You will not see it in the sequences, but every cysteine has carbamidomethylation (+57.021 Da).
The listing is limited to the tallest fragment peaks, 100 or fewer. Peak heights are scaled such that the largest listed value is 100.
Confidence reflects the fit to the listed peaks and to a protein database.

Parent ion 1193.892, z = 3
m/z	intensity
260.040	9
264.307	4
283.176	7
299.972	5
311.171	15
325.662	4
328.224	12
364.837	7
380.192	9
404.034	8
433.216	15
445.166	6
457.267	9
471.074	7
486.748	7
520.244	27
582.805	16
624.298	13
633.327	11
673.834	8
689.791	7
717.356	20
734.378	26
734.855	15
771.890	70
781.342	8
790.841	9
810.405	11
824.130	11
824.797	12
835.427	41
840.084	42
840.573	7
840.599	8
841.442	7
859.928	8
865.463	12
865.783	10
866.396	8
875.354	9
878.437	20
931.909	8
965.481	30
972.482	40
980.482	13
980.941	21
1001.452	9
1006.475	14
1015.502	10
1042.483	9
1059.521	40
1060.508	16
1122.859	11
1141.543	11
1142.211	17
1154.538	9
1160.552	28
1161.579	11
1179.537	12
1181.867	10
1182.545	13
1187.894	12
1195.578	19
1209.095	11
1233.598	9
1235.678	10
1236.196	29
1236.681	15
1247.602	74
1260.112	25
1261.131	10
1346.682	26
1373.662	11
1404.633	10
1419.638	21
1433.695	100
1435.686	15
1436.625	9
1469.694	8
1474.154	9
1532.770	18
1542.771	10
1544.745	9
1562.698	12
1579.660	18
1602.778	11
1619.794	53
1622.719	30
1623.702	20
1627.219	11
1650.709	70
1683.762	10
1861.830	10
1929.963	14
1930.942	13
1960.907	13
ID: TLLEGEESRMSGECAPNVSVSVSTSHTTISGGGSR
Certainty: 0.99
Alternative assignments: nothing close
Mods: only the fixed ones | Chemical formula: C143H239N45O58S2 | Calculated mass: 3578.6577 Da | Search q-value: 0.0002 | Order not shown by the fragments: T1-L3, G5-E7, S8-R9, M10-S11, G12-E13, P16-N17, G31-R35
Annotated peaks:
- 311.171: internal PNV
- 328.224: b3
- 433.216: y5
- 457.267: b4
- 486.748: y10^2
- 520.244: y6
- 624.298: y13^2
- 633.327: y7
- 673.834: y14^2
- 717.356: y15^2
- 734.378: y8
- 781.342: b14-H2O^2
- 810.405: y17^2
- 835.427: y9
- 859.928: y18^2
- 965.481: y20^2
- 972.482: y10
- 980.941: b18^2
- 1015.502: b9
- 1042.483: y11-NH3
- 1059.521: y11
- 1160.552: y12
- 1187.894: precursor-H2O^3
- 1233.598: b11
- 1247.602: y13
- 1346.682: y14
- 1404.633: y28^2
- 1419.638: b13
- 1433.695: y15
- 1474.154: b28^2
- 1532.770: y16
- 1579.660: b14
- 1602.778: y17-NH3
- 1619.794: y17
- 1622.719: b32-NH3^2
- 1650.709: b15
- 1861.830: b17
- 1929.963: y20
- 1960.907: b18

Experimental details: The sample analysed here came from Arabidopsis thaliana. Conditions of this sample: strain: Col-0; material: seedlings; time: 2 weeks old. The proteins had been digested by trypsin. Acquisition details: instrument Q Exactive, fragmentation HCD.